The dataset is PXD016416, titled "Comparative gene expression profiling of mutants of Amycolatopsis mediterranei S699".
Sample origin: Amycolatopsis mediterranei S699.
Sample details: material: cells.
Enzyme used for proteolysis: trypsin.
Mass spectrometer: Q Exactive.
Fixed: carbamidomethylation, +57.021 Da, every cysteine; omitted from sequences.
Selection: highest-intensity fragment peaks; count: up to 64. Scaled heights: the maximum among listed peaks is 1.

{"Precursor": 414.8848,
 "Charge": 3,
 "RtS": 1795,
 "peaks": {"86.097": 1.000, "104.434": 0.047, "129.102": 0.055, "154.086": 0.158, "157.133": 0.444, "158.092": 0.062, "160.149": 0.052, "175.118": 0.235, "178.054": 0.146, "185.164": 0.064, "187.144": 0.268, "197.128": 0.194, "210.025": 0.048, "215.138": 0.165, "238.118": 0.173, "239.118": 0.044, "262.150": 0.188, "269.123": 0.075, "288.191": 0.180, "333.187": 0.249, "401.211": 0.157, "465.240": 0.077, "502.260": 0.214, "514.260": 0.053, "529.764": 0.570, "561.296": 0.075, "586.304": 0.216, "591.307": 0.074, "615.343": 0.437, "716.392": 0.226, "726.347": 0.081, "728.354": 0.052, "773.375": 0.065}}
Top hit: ALERPDLDASR 99%
Modified residues: none | Formula: C51H87N17O19 | Error: -3.1 ppm | Intensity explained: 52% | Bond coverage: 8 of 10 | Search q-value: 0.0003 | Precursor neutral mass: 1241.633 Da | Residues the ladder does not order: P5-D6, L7-D8
Fragment assignments: y1 (175.118), y2 (262.150), y3 (333.187), y5 (561.296), y7 (773.375), y8²⁺ (465.240), y9²⁺ (529.764), y10²⁺ (586.304), y1-NH3 (158.092), a2 (157.133), immonium L/I (86.097)
Probably co-isolated: LTITPER, 2+, precursor 415.24. Ions: b2 (215.138), y3 (401.211), y4 (502.260), y5 (615.343), y6 (716.392)